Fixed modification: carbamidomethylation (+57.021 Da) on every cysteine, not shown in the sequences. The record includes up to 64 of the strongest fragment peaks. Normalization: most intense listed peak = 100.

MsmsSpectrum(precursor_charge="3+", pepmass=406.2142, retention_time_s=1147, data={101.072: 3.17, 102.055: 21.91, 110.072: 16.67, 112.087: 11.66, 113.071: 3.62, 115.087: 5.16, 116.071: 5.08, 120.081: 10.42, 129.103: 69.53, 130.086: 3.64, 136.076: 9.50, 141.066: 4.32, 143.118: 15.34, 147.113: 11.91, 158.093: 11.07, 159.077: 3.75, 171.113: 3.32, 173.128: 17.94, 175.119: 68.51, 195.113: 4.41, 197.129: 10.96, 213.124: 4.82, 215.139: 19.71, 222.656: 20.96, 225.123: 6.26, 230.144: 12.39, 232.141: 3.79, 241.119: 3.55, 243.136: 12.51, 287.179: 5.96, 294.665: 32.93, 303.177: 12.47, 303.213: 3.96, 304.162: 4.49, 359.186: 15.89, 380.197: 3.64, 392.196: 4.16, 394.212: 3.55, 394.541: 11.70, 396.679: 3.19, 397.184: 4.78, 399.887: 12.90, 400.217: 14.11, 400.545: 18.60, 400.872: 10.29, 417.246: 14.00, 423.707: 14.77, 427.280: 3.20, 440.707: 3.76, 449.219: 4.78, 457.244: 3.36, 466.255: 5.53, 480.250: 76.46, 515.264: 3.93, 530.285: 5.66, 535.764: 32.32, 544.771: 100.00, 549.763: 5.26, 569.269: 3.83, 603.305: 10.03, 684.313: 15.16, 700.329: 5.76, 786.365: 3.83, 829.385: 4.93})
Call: KELEEERAGR [very high]
Molecular formula: C49H85N17O19
Error: +0.0 ppm
Intensity explained: 53%
Cleavages seen: 9 of 9
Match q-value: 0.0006
From protein: Nuclear mitotic apparatus protein 1 (NUMA1, Q14980)
Species: Homo sapiens
Observed mass: 1215.621 Da
Matched peaks:
175.12 → y1
232.14 → y2
303.18 → y3
230.14 → y4^2+
294.67 → y5^2+
359.19 → y6^2+
423.71 → y7^2+
480.25 → y8^2+
544.77 → y9^2+
158.09 → y1-NH3
829.39 → y7-NH3
535.76 → y9-H2O^2+
241.12 → b2-NH3
449.22 → b7-NH3^2+
215.14 → int EL-CO
225.12 → int EL-H2O
243.14 → int EL
102.06 → immonium E
112.09 → immonium R-NH3

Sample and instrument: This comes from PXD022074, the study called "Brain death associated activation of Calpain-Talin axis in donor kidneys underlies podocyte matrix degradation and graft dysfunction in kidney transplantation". organism=Homo sapiens. Sample conditions: run type: fraction series; material: kidney cortex biopsy, pooled; fraction: gel slice 04. The protein sample was treated with trypsin for digestion. The mass spectrometer was Q Exactive HF.